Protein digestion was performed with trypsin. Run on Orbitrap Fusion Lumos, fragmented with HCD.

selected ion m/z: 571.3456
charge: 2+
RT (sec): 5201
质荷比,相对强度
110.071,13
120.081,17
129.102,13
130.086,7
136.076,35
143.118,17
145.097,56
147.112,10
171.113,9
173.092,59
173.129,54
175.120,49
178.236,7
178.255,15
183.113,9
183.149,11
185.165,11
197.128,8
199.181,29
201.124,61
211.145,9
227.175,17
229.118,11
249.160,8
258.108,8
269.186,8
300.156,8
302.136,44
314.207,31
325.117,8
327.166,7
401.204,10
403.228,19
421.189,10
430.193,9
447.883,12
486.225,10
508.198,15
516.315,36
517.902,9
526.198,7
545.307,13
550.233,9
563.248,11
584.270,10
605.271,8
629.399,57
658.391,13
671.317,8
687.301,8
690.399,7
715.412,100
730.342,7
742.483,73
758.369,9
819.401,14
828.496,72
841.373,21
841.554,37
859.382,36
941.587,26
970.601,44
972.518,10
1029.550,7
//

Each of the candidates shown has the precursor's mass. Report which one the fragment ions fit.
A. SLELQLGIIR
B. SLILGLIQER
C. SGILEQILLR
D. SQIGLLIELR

Candidate B.

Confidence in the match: 90%
Assignments: 175.120 [y1 +R], 545.307 [y4 +IQE], 658.391 [y5 +L], 715.412 [y6 +G], 828.496 [y7 +L], 941.587 [y8 +I], 201.124 [b2 +SL], 314.207 [b3 +I], 183.113 [b2-H2O], 173.129 [a2]